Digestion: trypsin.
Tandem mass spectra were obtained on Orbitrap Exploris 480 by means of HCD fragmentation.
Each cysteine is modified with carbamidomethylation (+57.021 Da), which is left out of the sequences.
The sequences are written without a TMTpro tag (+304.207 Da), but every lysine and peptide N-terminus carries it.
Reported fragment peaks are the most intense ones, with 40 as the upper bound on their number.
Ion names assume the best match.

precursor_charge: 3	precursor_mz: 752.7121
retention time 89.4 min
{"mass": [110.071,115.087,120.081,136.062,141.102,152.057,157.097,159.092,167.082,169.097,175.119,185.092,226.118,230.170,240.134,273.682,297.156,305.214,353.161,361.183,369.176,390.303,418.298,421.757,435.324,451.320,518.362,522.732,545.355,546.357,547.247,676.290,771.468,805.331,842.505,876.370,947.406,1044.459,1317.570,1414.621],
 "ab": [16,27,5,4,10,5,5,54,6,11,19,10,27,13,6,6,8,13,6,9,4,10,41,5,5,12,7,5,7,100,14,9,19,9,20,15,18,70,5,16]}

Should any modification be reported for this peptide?
The answer is no.

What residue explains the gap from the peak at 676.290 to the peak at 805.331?
They sit 129.041 apart, and that matches glutamate (E) (residue mass 129.043).

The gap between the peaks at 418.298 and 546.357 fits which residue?
The residue matching the gap of 128.059 is glutamine (Q), residue mass 128.059.

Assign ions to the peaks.
m/z 175.119: y1
m/z 361.183: y3
m/z 547.247: y5
m/z 676.290: y6
m/z 805.331: y7
m/z 876.370: y8
m/z 947.406: y9
m/z 1044.459: y10
m/z 522.732: y10^2
m/z 1317.570: y12
m/z 1414.621: y13
m/z 418.298: b1
m/z 546.357: b2
m/z 771.468: b4
m/z 842.505: b5
m/z 390.303: a1
m/z 518.362: a2
m/z 141.102: int(AP-CO)
m/z 157.097: int(PS-CO)
m/z 167.082: int(PS-H2O)
m/z 169.097: int(AP)
m/z 185.092: int(PS)
m/z 226.118: int(QP)
m/z 240.134: int(PAA)
m/z 297.156: int(PQA)
m/z 369.176: int(PAAE)
m/z 159.092: imm(W)
m/z 305.214: whole tag

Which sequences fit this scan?
LQPQAPSWPAAEEGEGER
Assignment confidence: confident